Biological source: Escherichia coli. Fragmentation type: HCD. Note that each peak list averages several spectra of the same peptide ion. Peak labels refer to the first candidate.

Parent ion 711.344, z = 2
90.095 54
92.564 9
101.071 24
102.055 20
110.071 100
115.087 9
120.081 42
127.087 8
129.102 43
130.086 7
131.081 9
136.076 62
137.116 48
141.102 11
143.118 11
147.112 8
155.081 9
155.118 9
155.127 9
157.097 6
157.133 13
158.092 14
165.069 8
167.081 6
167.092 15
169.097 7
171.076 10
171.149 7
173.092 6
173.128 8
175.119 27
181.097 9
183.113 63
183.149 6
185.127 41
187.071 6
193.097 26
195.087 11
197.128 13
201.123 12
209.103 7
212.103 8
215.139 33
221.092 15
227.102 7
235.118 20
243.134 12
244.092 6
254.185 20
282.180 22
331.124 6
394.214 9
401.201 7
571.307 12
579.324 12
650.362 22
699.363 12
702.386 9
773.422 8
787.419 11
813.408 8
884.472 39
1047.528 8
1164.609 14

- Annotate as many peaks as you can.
  y1 175.119; y5 579.324; y6 650.362; y7 787.419; y7 2+ 394.214; y8 884.472; b2 221.092; y1-NH3 158.092; a2 193.097; imm. E 102.055; imm. H 110.071; imm. Y 136.076

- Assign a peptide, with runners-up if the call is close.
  {"GYTSEPHAAVAYR": "99%"}

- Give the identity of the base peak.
  The ion imm. H gives the peak at m/z 110.071; it corresponds to the immonium ion of histidine.